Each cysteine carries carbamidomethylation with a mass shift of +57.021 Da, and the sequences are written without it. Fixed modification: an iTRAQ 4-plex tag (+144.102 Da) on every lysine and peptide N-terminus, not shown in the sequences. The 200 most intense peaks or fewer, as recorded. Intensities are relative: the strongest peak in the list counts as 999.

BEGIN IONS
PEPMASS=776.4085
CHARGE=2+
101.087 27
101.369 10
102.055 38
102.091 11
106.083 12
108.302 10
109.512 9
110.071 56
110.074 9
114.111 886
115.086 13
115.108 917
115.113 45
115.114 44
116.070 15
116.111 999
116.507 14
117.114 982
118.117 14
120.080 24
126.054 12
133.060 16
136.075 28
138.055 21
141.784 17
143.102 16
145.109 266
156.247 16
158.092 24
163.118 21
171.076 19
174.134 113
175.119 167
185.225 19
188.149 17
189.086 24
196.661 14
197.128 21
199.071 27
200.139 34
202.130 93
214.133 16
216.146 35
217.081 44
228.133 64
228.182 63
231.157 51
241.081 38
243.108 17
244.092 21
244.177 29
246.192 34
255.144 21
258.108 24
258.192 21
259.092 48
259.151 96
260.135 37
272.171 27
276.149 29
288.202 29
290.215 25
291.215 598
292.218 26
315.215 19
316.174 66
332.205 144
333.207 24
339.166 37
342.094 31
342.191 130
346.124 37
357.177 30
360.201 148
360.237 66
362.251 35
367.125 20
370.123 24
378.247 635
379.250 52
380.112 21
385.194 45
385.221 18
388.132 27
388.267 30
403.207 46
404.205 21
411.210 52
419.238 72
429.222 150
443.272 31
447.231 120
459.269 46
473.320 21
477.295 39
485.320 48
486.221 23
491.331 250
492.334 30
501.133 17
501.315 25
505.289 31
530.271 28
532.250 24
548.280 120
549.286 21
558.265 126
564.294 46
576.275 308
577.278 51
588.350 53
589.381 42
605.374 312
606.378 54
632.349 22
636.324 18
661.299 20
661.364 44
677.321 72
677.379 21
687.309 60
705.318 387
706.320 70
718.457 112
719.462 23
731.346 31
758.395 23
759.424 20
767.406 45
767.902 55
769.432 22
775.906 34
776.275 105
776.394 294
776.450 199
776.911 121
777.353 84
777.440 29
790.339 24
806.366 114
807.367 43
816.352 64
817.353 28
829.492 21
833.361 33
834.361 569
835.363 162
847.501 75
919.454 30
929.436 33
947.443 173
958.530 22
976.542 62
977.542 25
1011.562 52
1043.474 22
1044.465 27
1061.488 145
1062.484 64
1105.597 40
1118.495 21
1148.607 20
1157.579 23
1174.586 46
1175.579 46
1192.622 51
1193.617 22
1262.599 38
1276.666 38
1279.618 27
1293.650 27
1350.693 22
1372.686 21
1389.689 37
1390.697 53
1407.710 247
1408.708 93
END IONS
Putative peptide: GGTSEEEINLSK (confident, 99%)
Modified residues: only the fixed ones
Elemental formula: C59[13C]6H110N16[15N]2O25
Monoisotopic mass: 1550.8032 Da
Mass error: -0.5 ppm
Share of listed intensity explained: 75%
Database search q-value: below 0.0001
Source protein: Carboxylesterase 1E (Ces1e, Q64176)
Taxon: Mus musculus
Observed mass: 1550.802 Da
Order not fixed by the main ion series: none
Fragment annotation: 102.055 imm. E, 114.111 tag reporter, 115.108 tag reporter, 115.113 tag reporter, 115.114 tag reporter, 116.111 tag reporter, 117.114 tag reporter, 118.117 tag reporter M+1, 145.109 whole tag, 171.076 internal-TS-H2O, 174.134 a1, 189.086 internal-TS, 199.071 internal-SE-H2O, 200.139 internal-IN-CO, 202.130 b1, 217.081 internal-SE, 228.133 internal-IN, 231.157 a2, 241.081 internal-EE-H2O, 259.092 internal-EE, 259.151 b2, 291.215 y1, 292.218 y1 M+1, 332.205 a3, 333.207 a3 M+1, 339.166 internal-EIN-H2O, 342.191 b3-H2O, 346.124 internal-SEE, 357.177 internal-EIN, 360.201 b3, 360.237 y2-H2O, 370.123 internal-EEE-H2O, 378.247 y2, 379.250 y2 M+1, 388.132 internal-EEE, 419.238 a4, 429.222 b4-H2O, 447.231 b4, 473.320 y3-H2O, 486.221 internal-EEIN, 491.331 y3, 492.334 y3 M+1, 548.280 a5, 549.286 a5 M+1, 558.265 b5-H2O, 576.275 b5, 577.278 b5 M+1, 588.350 y4-NH3, 605.374 y4, 606.378 y4 M+1, 677.321 a6, 687.309 b6-H2O, 705.318 b6, 706.320 b6 M+1, 718.457 y5, 719.462 y5 M+1, 767.406 precursor-H2O 2+, 767.902 precursor-NH3 2+, 806.366 a7, 807.367 a7 M+1, 816.352 b7-H2O, 817.353 b7-H2O M+1, 829.492 y6-H2O, 834.361 b7, 835.363 b7 M+1, 847.501 y6, 919.454 a8, 929.436 b8-H2O, 947.443 b8, 958.530 y7-H2O, 976.542 y7, 977.542 y7 M+1, 1043.474 b9-H2O, 1044.465 b9-NH3, 1061.488 b9, 1062.484 b9 M+1, 1192.622 y9, 1193.617 y9 M+1, 1350.693 y11

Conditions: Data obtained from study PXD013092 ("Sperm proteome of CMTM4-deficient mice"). The sample originates from Mus musculus. Recorded for this sample: material: sperm; itraq mix: Cmtm4 knockout and wild type. The proteins were cleaved with trypsin. Source instrument: Q Exactive.